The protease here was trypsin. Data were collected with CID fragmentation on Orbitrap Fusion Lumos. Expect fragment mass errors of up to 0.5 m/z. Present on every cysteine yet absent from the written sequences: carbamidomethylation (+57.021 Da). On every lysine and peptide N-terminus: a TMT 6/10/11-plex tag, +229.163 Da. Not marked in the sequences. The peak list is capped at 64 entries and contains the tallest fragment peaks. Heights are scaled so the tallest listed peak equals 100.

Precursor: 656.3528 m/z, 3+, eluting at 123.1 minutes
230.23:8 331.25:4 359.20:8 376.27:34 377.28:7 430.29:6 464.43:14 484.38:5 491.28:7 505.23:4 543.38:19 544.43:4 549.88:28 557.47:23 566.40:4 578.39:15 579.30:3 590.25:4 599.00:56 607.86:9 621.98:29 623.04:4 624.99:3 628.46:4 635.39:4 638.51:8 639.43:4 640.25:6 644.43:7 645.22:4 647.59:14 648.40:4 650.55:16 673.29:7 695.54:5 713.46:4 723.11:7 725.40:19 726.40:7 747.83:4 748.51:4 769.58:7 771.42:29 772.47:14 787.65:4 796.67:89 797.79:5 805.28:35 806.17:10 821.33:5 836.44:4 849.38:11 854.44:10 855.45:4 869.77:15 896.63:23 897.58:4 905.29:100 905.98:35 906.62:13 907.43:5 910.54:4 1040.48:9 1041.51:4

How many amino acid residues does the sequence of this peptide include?
Its length is 13 residues.

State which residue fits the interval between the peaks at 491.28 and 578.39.
For a gap of 87.11, the match is serine (S), with residue mass 87.03.

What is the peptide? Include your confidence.
EALIDRGEEFSDK
P(correct): 99%

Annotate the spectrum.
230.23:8 [unassigned] 331.25:4 [a1] 359.20:8 [b1] 376.27:34 [y1] 377.28:7 [y1 isotope] 430.29:6 [b2] 464.43:14 [b6 2+] 484.38:5 [unassigned] 491.28:7 [y2] 505.23:4 [unassigned] 543.38:19 [b3] 544.43:4 [b3 isotope] 549.88:28 [unassigned] 557.47:23 [b8 2+] 566.40:4 [unassigned] 578.39:15 [y3] 579.30:3 [y3 isotope] 590.25:4 [unassigned] 599.00:56 [y8 2+] 607.86:9 [unassigned] 621.98:29 [b9 2+] 623.04:4 [unassigned] 624.99:3 [unassigned] 628.46:4 [a4] 635.39:4 [unassigned] 638.51:8 [unassigned] 639.43:4 [unassigned] 640.25:6 [unassigned] 644.43:7 [unassigned] 645.22:4 [unassigned] 647.59:14 [unassigned] 648.40:4 [unassigned] 650.55:16 [precursor-H2O 3+] 673.29:7 [unassigned] 695.54:5 [b10 2+] 713.46:4 [unassigned] 723.11:7 [unassigned] 725.40:19 [y4] 726.40:7 [y4 isotope] 747.83:4 [unassigned] 748.51:4 [unassigned] 769.58:7 [y11 2+] 771.42:29 [b5] 772.47:14 [b5 isotope] 787.65:4 [unassigned] 796.67:89 [b12 2+] 797.79:5 [unassigned] 805.28:35 [y12 2+] 806.17:10 [unassigned] 821.33:5 [unassigned] 836.44:4 [y5-H2O] 849.38:11 [unassigned] 854.44:10 [y5] 855.45:4 [y5 isotope] 869.77:15 [unassigned] 896.63:23 [unassigned] 897.58:4 [unassigned] 905.29:100 [unassigned] 905.98:35 [unassigned] 906.62:13 [unassigned] 907.43:5 [unassigned] 910.54:4 [b6-NH3] 1040.48:9 [y7] 1041.51:4 [y7 isotope]

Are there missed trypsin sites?
1: after R6.